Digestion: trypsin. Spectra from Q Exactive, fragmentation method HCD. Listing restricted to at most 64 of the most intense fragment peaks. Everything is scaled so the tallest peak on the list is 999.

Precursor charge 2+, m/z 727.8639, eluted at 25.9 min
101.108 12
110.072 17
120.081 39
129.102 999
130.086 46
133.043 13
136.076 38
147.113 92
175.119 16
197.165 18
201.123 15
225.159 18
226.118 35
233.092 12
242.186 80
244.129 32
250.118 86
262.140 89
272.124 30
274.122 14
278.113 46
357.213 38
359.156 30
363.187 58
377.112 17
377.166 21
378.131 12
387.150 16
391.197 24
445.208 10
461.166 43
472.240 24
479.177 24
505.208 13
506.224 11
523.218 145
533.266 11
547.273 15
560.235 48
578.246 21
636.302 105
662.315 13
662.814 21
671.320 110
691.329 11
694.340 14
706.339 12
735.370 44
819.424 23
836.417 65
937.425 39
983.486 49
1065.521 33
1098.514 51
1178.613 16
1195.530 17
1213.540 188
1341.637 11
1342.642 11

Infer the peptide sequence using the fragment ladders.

Taking the precursor at m/z 727.8639 with its charge of 2+, we get a neutral mass of 1453.713 Da.

We read the y series from the C-terminus, starting from water plus a proton (19.018):
y1 147.113: +128.095 = K
y2 262.140: +115.027 = D
y3 363.187: +101.047 = T
y4 523.218: +160.031 = C(+57.02)
y5 636.302: +113.084 = L/I
y6 735.370: +99.068 = V
y7 836.417: +101.047 = T
y8 983.486: +147.069 = F
y9 1098.514: +115.028 = D
y10 1213.540: +115.026 = D
y11 1341.637: +128.097 = K
What is left from the last y ion to MH+: 113.08 = L/I

b ions: N-terminus first, starting mass one proton (1.007):
b2 242.186: +241.179 = maybe K + L/I; order not shown
b3 357.213: +115.027 = D
b4 472.240: +115.027 = D
b? 819.424: +347.184 = a gap, left open

The spectrum is assigned to IKDDFTVIC[+57.0215]TDK, calculated mass 1453.712 Da. The steps do not tell L from I, so the letters chosen there are not shown by the ladders.

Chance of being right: 99%
Peak identities: 147.113 = y(1) | 262.140 = y(2) | 363.187 = y(3) | 523.218 = y(4) | 636.302 = y(5) | 735.370 = y(6) | 836.417 = y(7) | 983.486 = y(8) | 1098.514 = y(9) | 1213.540 = y(10) | 1341.637 = y(11) | 671.320 = y(11)++ | 242.186 = b(2) | 357.213 = b(3) | 472.240 = b(4) | 819.424 = b(7) | 129.102 = y(1)-H2O | 130.086 = y(1)-NH3 | 244.129 = y(2)-H2O | 505.208 = y(4)-H2O | 1195.530 = y(10)-H2O | 662.315 = y(11)-H2O++ | 662.814 = y(11)-NH3++ | 225.159 = b(2)-NH3 | 201.123 = int TV | 274.122 = int IC[+57.0215] | 359.156 = int KDD | 377.112 = int C[+57.0215]TD | 378.131 = int DDF | 479.177 = int DDFT | 506.224 = int KDDF | 101.108 = immonium K | 120.081 = immonium F | 133.043 = immonium C(cam) | 1342.642 = y(11) M+1